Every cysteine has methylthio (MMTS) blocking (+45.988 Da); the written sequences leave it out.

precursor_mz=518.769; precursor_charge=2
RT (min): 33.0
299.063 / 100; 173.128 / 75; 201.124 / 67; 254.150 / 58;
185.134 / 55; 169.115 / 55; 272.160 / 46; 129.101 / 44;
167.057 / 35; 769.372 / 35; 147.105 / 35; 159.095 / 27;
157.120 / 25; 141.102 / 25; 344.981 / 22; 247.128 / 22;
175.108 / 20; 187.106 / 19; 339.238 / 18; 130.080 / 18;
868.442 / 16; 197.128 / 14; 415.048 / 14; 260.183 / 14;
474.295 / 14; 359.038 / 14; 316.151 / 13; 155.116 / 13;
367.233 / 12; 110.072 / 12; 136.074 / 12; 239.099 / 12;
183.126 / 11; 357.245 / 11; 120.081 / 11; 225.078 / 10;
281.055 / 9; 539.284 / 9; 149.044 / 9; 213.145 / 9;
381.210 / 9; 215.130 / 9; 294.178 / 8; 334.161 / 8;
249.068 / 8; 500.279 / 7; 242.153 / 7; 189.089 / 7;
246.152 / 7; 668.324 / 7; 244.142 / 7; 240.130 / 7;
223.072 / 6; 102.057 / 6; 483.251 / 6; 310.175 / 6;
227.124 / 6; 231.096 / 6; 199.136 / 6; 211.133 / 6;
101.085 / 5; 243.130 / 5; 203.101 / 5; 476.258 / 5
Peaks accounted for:
imm(F): 120.08
y1-H2O: 129.10
a2: 141.10
y2: 294.18
y3: 381.21
y9++: 483.25
y5: 539.28
y6: 668.32
y7: 769.37
y8: 868.44
Interpretation: APVTESASFK
Confidence: 90%
Chemical formula: C46H73N11O16; Calculated monoisotopic mass: 1035.5237 Da; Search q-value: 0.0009; Observed mass: 1035.523 Da; Residues the ladder does not order: S6-A7, F9-K10

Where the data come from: Sample organism: Solanum tuberosum. Experimental condition: material: tuber tissue. Proteolysis was carried out with trypsin. Instrument = Q Exactive.